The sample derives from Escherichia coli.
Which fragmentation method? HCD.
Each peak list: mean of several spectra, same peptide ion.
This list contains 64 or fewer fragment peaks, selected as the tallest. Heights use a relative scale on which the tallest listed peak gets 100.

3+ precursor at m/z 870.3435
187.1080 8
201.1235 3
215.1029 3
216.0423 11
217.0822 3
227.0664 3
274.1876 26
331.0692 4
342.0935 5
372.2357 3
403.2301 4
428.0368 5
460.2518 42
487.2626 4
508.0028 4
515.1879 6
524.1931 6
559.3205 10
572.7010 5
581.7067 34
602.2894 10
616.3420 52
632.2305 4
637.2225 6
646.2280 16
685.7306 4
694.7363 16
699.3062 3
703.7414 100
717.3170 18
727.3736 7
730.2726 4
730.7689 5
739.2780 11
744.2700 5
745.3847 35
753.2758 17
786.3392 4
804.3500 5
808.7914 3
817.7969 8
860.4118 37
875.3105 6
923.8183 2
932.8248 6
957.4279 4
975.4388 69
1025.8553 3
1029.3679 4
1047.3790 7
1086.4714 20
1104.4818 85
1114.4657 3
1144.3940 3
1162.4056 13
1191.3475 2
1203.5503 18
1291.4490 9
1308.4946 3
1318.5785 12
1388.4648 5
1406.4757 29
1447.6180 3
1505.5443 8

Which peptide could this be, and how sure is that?
SKRDDDSY(+79.97)DEDVEDDEGVGEVR
Confidence: very strong, 99%

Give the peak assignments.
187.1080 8 internal-DV-CO
201.1235 3 ?
215.1029 3 internal-DV
216.0423 11 imm Y(ph)
217.0822 3 ?
227.0664 3 ?
274.1876 26 y2
331.0692 4 internal-SY(+79.97)
342.0935 5 ?
372.2357 3 b3
403.2301 4 y3
428.0368 5 ?
460.2518 42 y4
487.2626 4 b4
508.0028 4 ?
515.1879 6 b8-H2O++
524.1931 6 b8++
559.3205 10 y5
572.7010 5 b9-H2O++
581.7067 34 b9++
602.2894 10 b5
616.3420 52 y6
632.2305 4 ?
637.2225 6 b10-H2O++
646.2280 16 b10++
685.7306 4 ?
694.7363 16 b11-H2O++
699.3062 3 b6-H2O
703.7414 100 b11++
717.3170 18 b6
727.3736 7 y7-H2O
730.2726 4 ?
730.7689 5 ?
739.2780 11 ?
744.2700 5 b12-H2O++
745.3847 35 y7
753.2758 17 b12++
786.3392 4 b7-H2O
804.3500 5 b7
808.7914 3 b13-H2O++
817.7969 8 b13++
860.4118 37 y8
875.3105 6 b14++
923.8183 2 b15-H2O++
932.8248 6 b15++
957.4279 4 y9-H2O
975.4388 69 y9
1025.8553 3 b17++
1029.3679 4 b8-H2O
1047.3790 7 b8
1086.4714 20 y10-H2O
1104.4818 85 y10
1114.4657 3 ?
1144.3940 3 b9-H2O
1162.4056 13 b9
1191.3475 2 ?
1203.5503 18 y11
1291.4490 9 b10
1308.4946 3 ?
1318.5785 12 y12
1388.4648 5 b11-H2O
1406.4757 29 b11
1447.6180 3 y13
1505.5443 8 b12

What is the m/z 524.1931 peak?
The ion b8++ accounts for m/z 524.1931: the first 8 residues (SKRDDDSY), charge 2+.